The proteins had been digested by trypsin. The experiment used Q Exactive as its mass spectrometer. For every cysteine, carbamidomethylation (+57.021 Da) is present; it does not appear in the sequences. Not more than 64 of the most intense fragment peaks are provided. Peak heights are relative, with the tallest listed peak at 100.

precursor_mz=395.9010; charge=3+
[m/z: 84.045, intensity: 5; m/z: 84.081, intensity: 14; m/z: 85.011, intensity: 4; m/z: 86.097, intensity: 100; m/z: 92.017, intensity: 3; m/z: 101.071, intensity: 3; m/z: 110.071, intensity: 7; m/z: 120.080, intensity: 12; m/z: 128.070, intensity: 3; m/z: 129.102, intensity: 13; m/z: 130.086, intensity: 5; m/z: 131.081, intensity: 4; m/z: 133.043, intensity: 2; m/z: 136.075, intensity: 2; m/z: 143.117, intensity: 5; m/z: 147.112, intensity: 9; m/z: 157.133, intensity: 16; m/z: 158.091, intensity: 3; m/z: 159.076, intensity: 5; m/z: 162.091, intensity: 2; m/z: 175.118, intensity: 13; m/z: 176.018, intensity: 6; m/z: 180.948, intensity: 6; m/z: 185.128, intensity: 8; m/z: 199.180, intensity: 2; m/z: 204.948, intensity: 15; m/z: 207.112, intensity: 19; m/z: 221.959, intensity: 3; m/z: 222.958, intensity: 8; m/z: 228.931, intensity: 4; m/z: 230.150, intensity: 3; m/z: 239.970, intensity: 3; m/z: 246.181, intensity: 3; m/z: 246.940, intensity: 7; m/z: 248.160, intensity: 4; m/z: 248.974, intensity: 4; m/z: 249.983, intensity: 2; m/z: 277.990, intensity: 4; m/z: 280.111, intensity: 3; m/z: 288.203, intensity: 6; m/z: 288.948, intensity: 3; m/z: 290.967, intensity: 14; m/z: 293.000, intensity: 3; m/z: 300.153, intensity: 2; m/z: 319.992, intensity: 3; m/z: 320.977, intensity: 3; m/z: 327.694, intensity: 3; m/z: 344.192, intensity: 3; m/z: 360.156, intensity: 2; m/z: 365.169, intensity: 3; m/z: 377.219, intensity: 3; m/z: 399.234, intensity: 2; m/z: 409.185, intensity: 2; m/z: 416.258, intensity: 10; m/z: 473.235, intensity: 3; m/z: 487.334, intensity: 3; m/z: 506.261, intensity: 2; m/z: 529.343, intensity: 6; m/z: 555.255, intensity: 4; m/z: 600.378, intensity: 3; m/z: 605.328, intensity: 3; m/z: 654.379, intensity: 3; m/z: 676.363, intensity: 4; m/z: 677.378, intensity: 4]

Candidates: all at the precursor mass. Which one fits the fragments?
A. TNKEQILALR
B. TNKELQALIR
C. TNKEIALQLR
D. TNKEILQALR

Candidate C: TNKEIALQLR. The counts of b and y ions that match are 4 for A, 5 for B, 7 for C and 5 for D.

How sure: 0.99
What each peak is: 84.045: immonium E-H2O | 84.081: immonium K-NH3 | 86.097: immonium L/I | 101.071: immonium Q | 158.091: y1-NH3 | 175.118: y1 | 288.203: y2 | 344.192: b3 | 399.234: y3-NH3 | 416.258: y3 | 473.235: b4 | 529.343: y4 | 600.378: y5